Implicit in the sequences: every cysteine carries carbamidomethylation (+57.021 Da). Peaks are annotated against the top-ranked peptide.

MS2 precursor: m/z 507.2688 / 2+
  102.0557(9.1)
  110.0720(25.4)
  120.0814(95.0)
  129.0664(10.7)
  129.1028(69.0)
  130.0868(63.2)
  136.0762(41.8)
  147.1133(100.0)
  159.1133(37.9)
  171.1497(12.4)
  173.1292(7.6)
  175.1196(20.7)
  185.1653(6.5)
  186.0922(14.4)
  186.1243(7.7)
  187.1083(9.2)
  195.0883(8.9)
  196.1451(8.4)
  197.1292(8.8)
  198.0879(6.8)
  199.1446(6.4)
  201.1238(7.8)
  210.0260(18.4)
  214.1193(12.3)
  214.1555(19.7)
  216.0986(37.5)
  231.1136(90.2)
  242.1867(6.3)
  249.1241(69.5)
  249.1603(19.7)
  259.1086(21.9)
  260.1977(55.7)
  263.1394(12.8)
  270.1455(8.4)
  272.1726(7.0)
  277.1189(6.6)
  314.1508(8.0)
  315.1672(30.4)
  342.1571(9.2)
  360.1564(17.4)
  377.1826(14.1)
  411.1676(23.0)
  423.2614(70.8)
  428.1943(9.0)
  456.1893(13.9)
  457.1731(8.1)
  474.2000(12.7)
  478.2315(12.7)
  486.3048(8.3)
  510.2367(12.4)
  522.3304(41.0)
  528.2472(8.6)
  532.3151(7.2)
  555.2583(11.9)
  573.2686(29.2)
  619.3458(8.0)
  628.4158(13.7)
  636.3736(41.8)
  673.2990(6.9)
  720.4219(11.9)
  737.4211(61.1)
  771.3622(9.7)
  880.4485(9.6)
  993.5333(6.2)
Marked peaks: 147.1133 [y1], 120.0814 [imm F], 423.2614 [y3], 249.1241 [a2], 129.1028 [y1-H2O], 130.0868 [y1-NH3], 737.4211 [y6], 260.1977 [y2], 636.3736 [y5], 136.0762 [imm Y], 522.3304 [y4], 216.0986 [TN internal], 315.1672 [TNV internal], 573.2686 [b5-H2O], 259.1086 [b2-H2O], 360.1564 [b3-H2O], 377.1826 [NVY internal], 263.1394 [VY internal], 474.2000 [b4-H2O], 478.2315 [TNVY internal], 214.1193 [NV internal], 102.0557 [a1], 619.3458 [y5-NH3], 186.1243 [NV-CO internal], 198.0879 [TN-H2O internal], 277.1189 [b2], 242.1867 [y2-H2O]
Sequence: EFTNVYIK
Confidence in the match: 0.99
PTMs: none
Theoretical neutral mass: 1012.5229 Da
Matched intensity: 64%
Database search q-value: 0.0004

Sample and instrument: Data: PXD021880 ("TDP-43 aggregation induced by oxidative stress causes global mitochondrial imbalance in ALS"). Sample species: Mus musculus. Protein cleavage by trypsin. Acquired on Q Exactive HF. Charge deconvolution was applied to those fragments whose charge was readable.